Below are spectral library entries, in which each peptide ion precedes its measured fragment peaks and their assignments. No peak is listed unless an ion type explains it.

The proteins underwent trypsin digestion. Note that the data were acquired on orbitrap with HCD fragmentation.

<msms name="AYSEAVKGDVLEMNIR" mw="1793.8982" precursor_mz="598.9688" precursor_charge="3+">
<masses>102.055 136.076 175.120 189.088 207.114 217.083 235.109 288.120 533.289 587.819 662.332 775.418 874.487 1046.536 1174.631</masses>
<heights>5.8 100.0 14.0 4.4 35.1 16.6 8.0 18.0 10.0 5.6 15.1 9.5 5.1 23.6 13.3</heights>
<ion>"imm(E)" "imm(Y)" "y1" "int. SE-28" "a2" "int. SE" "b2" "int. SEA" "y4" "y10^2" "y5" "y6" "y7" "y9" "y10"</ion>
</msms>
Confidence: highly likely, 90%

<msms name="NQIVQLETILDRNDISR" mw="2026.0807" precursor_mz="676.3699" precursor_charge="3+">
<masses>101.071 175.120 199.182 226.083 227.177 228.135 243.110 339.168 341.220 356.194 375.237 380.708 601.831 666.350 722.896 777.916 778.414 786.925 836.460 893.003 971.497</masses>
<heights>14.1 27.4 20.9 34.3 15.1 23.9 99.8 10.7 12.2 23.3 34.0 19.0 15.6 15.3 31.3 9.5 26.2 56.1 100.0 63.4 14.5</heights>
<ion>"imm(Q)" "y1" "int. IL-28" "b2-17" "int. IL" "int. VQ" "b2" "b3-17" "int. QIV" "b3" "y3" "y6^2" "y10^2" "y11^2" "y12^2" "y13-18^2" "y13-17^2" "y13^2" "y14^2" "y15^2" "y8-17"</ion>
</msms>
Confidence: almost certain, 99%

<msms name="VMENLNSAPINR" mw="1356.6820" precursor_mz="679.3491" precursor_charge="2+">
<masses>102.055 104.053 169.098 175.120 200.140 203.122 216.099 226.083 228.135 231.117 233.097 244.094 261.092 272.137 289.163 357.178 360.160 375.135 474.203 482.275 499.301 570.338 657.370 754.390 771.415 884.499 981.516 998.542 1109.577 1110.565 1127.586 1258.624</masses>
<heights>6.3 14.3 6.5 23.2 10.2 100.0 10.1 8.1 7.1 38.2 8.6 17.6 17.5 8.4 8.3 6.7 11.7 20.2 6.8 18.8 58.6 28.4 43.6 13.9 84.5 29.7 8.1 37.6 5.3 12.8 40.6 7.3</heights>
<ion>"imm(E)" "imm(M)" "int. AP" "y1" "int. NL-28" "a2" "int. EN-28" "int. EN-18" "int. NL" "b2" "int. ME-28" "int. EN" "int. ME" "y2-17" "y2" "int. ENL" "b3" "int. MEN" "b4" "y4-17" "y4" "y5" "y6" "y7-17" "y7" "y8" "y9-17" "y9" "y10-18" "y10-17" "y10" "y11"</ion>
</msms>
Confidence: almost certain, 99%

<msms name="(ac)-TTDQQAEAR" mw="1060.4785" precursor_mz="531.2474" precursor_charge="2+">
<masses>101.071 116.071 144.066 158.093 175.119 189.088 217.083 227.103 229.131 244.094 246.157 342.130 342.676 345.141 375.200 446.237 556.285 557.269 574.296 685.328 702.354 800.356 817.383 918.431</masses>
<heights>26.4 23.3 31.8 16.5 55.0 26.0 40.0 42.6 14.5 19.3 87.7 12.3 20.8 14.9 38.5 100.0 11.0 26.7 93.0 59.1 84.0 15.1 69.5 30.9</heights>
<ion>"imm(Q)" "a1" "b1" "y1-17" "y1" "int. TD-28" "int. TD" "b2-18" "y2-17" "int. DQ" "y2" "b3-18" "y6-18^2" "int. TDQ" "y3" "y4" "y5-18" "y5-17" "y5" "y6-17" "y6" "y7-17" "y7" "y8"</ion>
</msms>
Confidence: almost certain, 99%

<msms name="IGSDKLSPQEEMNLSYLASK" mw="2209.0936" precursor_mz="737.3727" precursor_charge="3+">
<masses>102.055 104.053 129.103 136.076 147.113 171.113 234.146 305.184 364.188 418.267 501.270 581.331 668.364 701.387 781.453 895.491 1026.538</masses>
<heights>44.9 35.5 100.0 91.5 41.7 42.0 54.3 59.2 26.2 42.6 35.0 27.8 66.8 80.6 30.1 49.0 27.4</heights>
<ion>"imm(E)" "imm(M)" "y1-18" "imm(Y)" "y1" "b2" "y2" "y3" "int. LSY" "y4" "b5" "y5" "y6" "b7" "y7" "y8" "y9"</ion>
</msms>
Confidence: almost certain, 99%